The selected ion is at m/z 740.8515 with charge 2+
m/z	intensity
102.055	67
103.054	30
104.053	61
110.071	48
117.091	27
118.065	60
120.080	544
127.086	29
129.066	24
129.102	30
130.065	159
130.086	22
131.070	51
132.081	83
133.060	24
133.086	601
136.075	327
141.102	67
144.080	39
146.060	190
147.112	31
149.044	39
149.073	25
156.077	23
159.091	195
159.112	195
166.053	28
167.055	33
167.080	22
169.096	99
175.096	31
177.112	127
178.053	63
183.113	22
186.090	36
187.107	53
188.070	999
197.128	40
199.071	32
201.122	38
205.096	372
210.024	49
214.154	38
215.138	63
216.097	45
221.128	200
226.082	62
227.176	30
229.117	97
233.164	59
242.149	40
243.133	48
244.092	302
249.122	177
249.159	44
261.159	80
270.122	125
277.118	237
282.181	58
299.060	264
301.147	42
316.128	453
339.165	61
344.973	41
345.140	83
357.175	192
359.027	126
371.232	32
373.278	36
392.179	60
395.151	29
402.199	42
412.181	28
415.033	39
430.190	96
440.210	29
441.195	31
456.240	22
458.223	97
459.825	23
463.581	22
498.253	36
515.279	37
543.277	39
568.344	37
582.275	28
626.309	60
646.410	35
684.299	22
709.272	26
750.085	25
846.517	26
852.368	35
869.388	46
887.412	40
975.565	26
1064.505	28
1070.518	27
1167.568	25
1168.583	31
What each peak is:
* 205.10 = y1 +W
* 187.11 = b2 +SV
* 301.15 = b3 +N
* 430.19 = b4 +E
* 543.28 = b5 +L
* 887.41 = b8 +TDQ
* 316.13 = y2-H2O
* 169.10 = b2-H2O
* 412.18 = b4-H2O
* 626.31 = b6-H2O
* 869.39 = b8-H2O
* 159.11 = a2
* 402.20 = a4
* 515.28 = a5
* 339.17 = internal NEL-H2O
* 345.14 = internal TDQ
* 357.18 = internal NEL
* 456.24 = internal VNEL
* 458.22 = internal NELT
* 102.06 = immonium E
* 120.08 = immonium F
* 159.09 = immonium W
Best hit: SVNELTDQIFEW - 0.99
Modifications: none | Monoisotopic mass: 1479.6882 Da | Mass error: +0.2 ppm | Backbone bonds with an ion: 6 of 11 | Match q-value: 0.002 | Protein match: Unconventional myosin-VIIa (Myo7a, P97479) | Neutral mass: 1479.688 Da | Termini: one end was not made by the enzyme | Order taken from the database: S1-V2, T6-Q8, I9-E11

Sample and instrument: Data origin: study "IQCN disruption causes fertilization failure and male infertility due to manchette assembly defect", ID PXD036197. Sample species: Mus musculus. Experimental condition: strain: C57BL/6J; material: testis; time: 8 weeks of age; extract: calmodulin immunoprecipitation eluate. The proteins had been digested by trypsin. Analysis was carried out on Q Exactive HF. Note that fragments of known charge are reported as if singly charged.